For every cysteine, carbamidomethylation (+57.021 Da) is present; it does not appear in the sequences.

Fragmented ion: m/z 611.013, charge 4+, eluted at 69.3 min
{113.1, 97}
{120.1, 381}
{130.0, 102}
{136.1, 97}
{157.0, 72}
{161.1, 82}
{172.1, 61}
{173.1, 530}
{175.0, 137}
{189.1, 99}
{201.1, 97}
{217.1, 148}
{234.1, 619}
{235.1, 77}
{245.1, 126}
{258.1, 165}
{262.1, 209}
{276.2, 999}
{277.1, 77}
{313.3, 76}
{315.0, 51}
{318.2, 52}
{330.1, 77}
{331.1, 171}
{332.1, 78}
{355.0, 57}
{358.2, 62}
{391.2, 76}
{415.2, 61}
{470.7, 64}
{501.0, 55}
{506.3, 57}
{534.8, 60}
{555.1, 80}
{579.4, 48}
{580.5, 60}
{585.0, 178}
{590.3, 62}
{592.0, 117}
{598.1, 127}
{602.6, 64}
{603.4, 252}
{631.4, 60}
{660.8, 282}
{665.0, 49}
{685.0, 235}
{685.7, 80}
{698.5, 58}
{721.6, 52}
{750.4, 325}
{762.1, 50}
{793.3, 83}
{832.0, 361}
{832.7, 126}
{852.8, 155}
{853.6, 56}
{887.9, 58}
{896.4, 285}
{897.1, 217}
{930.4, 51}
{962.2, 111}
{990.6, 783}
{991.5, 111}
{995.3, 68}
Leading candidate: NFSIGMEYMYHQYRDDDTR (prob. 99%)
PTMs: none
Molecular formula: C105H149N29O35S2
Calculated mass: 2440.0212 Da
Backbone bonds with an ion: 15 of 18
Residues the ladder does not order: N1-F2, S3-I4, R14-D15
Assignments:
{113.1, 97} (unassigned)
{120.1, 381} (imm F)
{130.0, 102} (unassigned)
{136.1, 97} (imm Y)
{157.0, 72} (y1-H2O)
{161.1, 82} (unassigned)
{172.1, 61} (unassigned)
{173.1, 530} (unassigned)
{175.0, 137} (y1)
{189.1, 99} (unassigned)
{201.1, 97} (unassigned)
{217.1, 148} (unassigned)
{234.1, 619} (a2)
{235.1, 77} (unassigned)
{245.1, 126} (b2-NH3)
{258.1, 165} (y2-H2O)
{262.1, 209} (b2)
{276.2, 999} (y2)
{277.1, 77} (unassigned)
{313.3, 76} (unassigned)
{315.0, 51} (unassigned)
{318.2, 52} (unassigned)
{330.1, 77} (unassigned)
{331.1, 171} (b3-H2O)
{332.1, 78} (unassigned)
{355.0, 57} (unassigned)
{358.2, 62} (unassigned)
{391.2, 76} (y3)
{415.2, 61} (unassigned)
{470.7, 64} (y7 2+)
{501.0, 55} (unassigned)
{506.3, 57} (y4)
{534.8, 60} (y8 2+)
{555.1, 80} (unassigned)
{579.4, 48} (unassigned)
{580.5, 60} (unassigned)
{585.0, 178} (unassigned)
{590.3, 62} (unassigned)
{592.0, 117} (unassigned)
{598.1, 127} (y13 3+)
{602.6, 64} (unassigned)
{603.4, 252} (y9 2+)
{631.4, 60} (unassigned)
{660.8, 282} (y15 3+)
{665.0, 49} (unassigned)
{685.0, 235} (y10 2+)
{685.7, 80} (unassigned)
{698.5, 58} (unassigned)
{721.6, 52} (unassigned)
{750.4, 325} (y11 2+)
{762.1, 50} (unassigned)
{793.3, 83} (unassigned)
{832.0, 361} (y12 2+)
{832.7, 126} (b13 2+)
{852.8, 155} (unassigned)
{853.6, 56} (unassigned)
{887.9, 58} (unassigned)
{896.4, 285} (y13 2+)
{897.1, 217} (unassigned)
{930.4, 51} (unassigned)
{962.2, 111} (y14 2+)
{990.6, 783} (y15 2+)
{991.5, 111} (unassigned)
{995.3, 68} (unassigned)

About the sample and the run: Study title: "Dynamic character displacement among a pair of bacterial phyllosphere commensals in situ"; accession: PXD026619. Organisms in this study: Rhizobium sp. Leaf68 and Sphingomonas sp. Leaf257. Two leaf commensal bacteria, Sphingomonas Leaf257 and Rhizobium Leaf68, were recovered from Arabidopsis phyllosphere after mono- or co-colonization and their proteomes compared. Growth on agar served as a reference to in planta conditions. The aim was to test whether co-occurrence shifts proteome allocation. Enzymatic digestion was performed using trypsin. Instrument: Orbitrap Fusion, HCD. Fragment tolerance: 0.5 m/z.